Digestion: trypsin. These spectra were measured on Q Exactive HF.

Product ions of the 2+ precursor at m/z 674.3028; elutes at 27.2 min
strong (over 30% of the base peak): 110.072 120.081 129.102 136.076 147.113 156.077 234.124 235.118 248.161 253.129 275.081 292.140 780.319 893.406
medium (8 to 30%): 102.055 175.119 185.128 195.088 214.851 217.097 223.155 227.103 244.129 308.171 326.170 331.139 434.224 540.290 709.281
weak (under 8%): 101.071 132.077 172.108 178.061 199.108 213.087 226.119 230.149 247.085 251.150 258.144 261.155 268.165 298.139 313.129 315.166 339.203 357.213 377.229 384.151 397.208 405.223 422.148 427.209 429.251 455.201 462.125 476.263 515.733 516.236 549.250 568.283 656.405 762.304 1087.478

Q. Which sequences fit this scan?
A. YPGHIAC[Carbamidomethyl]DGETK, 99%

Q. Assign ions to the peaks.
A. 102.055 -> imm(E), 110.072 -> imm(H), 129.102 -> y1-H2O, 136.076 -> imm(Y), 147.113 -> y1, 230.149 -> y2-H2O, 248.161 -> y2, 292.140 -> int PGH, 308.171 -> int GHI, 405.223 -> int PGHI, 427.209 -> a4, 434.224 -> y4, 455.201 -> b4, 462.125 -> int C[Carbamidomethyl]DGE, 476.263 -> int PGHIA, 515.733 -> y9 2+, 540.290 -> a5, 549.250 -> y5, 568.283 -> b5, 709.281 -> y6, 762.304 -> y7-H2O, 780.319 -> y7, 893.406 -> y8, 1087.478 -> y10

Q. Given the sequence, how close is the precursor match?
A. Calculated m/z 674.3035 implies an error of -1.1 ppm.

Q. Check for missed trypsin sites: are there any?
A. None were missed.